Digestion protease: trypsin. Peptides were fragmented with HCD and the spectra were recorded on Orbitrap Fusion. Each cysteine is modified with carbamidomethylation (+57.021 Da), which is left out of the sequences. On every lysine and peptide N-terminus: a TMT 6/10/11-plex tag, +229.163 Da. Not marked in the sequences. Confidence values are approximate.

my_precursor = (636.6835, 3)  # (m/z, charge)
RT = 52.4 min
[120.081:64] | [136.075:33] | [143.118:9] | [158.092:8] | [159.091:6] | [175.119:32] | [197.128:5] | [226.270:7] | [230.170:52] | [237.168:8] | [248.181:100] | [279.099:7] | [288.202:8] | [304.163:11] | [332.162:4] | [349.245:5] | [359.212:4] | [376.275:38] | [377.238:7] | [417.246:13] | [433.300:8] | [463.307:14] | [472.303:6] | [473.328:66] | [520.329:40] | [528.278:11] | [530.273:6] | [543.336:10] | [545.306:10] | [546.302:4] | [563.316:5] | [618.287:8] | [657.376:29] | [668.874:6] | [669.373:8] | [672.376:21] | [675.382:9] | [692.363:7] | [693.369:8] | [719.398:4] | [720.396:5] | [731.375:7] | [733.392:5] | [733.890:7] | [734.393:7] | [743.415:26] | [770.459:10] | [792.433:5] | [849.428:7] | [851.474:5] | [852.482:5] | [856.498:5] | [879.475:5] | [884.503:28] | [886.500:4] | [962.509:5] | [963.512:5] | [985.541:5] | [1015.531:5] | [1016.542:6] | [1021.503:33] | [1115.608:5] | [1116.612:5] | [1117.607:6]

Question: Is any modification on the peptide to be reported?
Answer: No modifications to list.

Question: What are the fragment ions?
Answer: 376.28 = y1, 473.33 = y2, 237.17 = y2^2+, 675.38 = y4, 359.21 = b1, 543.34 = b3, 672.38 = b4, 743.42 = b5, 1021.50 = b7, 657.38 = y4-H2O, 770.46 = y5-H2O, 985.54 = y7-NH3, 136.08 = immonium Y, 230.17 = whole tag

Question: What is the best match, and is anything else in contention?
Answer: EIAEAYDVLSDPK, probability 99%

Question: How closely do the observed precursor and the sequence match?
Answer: The m/z calculates to 636.6837, so the error is -0.4 ppm.

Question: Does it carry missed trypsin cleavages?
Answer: No missed sites.

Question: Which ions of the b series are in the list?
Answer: b1, b3, b4, b5 and b7.

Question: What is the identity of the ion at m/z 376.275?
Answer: The ion y1 gives the peak at m/z 376.275; it corresponds to the last residue (K), charge 1+.